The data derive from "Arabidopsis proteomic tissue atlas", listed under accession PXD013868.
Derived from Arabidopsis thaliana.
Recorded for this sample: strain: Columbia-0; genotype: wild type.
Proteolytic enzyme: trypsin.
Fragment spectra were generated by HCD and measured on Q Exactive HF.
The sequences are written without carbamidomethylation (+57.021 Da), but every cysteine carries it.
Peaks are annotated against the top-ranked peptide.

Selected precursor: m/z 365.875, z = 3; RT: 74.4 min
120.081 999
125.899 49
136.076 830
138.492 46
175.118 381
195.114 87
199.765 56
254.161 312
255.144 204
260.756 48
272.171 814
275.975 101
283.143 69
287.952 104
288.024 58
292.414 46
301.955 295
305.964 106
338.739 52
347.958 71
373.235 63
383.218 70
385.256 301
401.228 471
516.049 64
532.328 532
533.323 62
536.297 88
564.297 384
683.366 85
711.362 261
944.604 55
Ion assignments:
120.081: F immonium
136.076: Y immonium
175.118: y1
254.161: b2
255.144: y2-NH3
272.171: y2
373.235: a3
383.218: b3-H2O
385.256: y3
401.228: b3
532.328: y4
536.297: a4
564.297: b4
683.366: a5
711.362: b5
Best match: RPFYFLPR
Confidence: 99%
Modifications: none
Elemental formula: C55H78N14O10
Calculated mass: 1094.6025 Da
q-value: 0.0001
Neutral mass: 1094.603 Da
Stretches of unproven order: R1-P2